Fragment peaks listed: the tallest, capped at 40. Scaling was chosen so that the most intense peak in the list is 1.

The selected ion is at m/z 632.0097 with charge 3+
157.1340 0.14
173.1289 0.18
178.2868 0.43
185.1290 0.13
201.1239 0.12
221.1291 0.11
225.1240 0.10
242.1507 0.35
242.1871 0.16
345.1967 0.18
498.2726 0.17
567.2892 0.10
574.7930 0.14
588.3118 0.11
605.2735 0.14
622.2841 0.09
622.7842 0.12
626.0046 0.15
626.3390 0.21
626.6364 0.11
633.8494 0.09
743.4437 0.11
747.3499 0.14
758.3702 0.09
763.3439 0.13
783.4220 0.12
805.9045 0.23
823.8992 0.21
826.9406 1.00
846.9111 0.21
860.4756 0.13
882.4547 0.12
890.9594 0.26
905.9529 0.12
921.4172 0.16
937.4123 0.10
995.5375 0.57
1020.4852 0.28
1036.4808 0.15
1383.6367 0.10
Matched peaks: none
Best hit: none found
Neutral mass: 1893.007 Da

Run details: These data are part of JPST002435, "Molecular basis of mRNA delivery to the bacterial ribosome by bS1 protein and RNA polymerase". Sampled organism(s): Escherichia coli. The sample: fraction: peptide SEC fraction 9. Digestion was done with trypsin. These are HCD spectra acquired on Orbitrap Fusion Lumos.